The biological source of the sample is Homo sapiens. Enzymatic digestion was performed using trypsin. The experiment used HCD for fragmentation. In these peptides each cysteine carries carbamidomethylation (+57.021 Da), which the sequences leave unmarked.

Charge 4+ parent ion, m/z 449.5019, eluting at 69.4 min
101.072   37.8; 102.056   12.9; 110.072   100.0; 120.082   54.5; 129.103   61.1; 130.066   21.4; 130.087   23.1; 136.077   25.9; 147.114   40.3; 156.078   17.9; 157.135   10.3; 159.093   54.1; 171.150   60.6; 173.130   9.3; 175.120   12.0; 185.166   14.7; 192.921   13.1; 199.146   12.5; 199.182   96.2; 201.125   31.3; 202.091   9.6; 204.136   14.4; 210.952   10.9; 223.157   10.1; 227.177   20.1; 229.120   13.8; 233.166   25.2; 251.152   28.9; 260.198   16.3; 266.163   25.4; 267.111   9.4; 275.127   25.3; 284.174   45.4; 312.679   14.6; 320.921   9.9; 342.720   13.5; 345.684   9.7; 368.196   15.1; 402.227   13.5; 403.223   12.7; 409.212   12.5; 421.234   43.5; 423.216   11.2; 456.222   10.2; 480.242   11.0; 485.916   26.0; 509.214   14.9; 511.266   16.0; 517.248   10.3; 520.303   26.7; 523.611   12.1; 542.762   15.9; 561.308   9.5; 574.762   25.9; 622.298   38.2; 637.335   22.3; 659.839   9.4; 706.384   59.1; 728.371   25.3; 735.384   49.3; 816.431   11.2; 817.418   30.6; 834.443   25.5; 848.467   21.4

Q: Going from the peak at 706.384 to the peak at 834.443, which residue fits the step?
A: Peak-to-peak difference 128.059; matches glutamine (Q), residue mass 128.059.

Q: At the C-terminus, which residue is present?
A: That is lysine (K).

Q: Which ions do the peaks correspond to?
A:
  147.11 y1
  284.17 y2
  421.23 y3
  520.30 y4
  706.38 y5
  834.44 y6
  659.84 y10^2
  728.37 y11^2
  485.92 y11^3
  523.61 y12^3
  561.31 y13^3
  227.18 b2
  848.47 b7
  129.10 y1-18
  130.09 y1-17
  266.16 y2-18
  403.22 y3-18
  817.42 y6-17
  409.21 y6-17^2
  816.43 b13-17^2
  199.18 a2
  223.16 int(LH-28)
  251.15 int(LH)
  267.11 int(HE)
  275.13 int(HH)
  423.22 int(WVH)
  509.21 int(HENQ)
  101.07 imm Q
  102.06 imm E
  110.07 imm H
  159.09 imm W

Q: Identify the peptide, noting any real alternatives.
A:
1. LLLHENQLQWVHHK 99%

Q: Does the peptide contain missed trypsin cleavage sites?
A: Zero.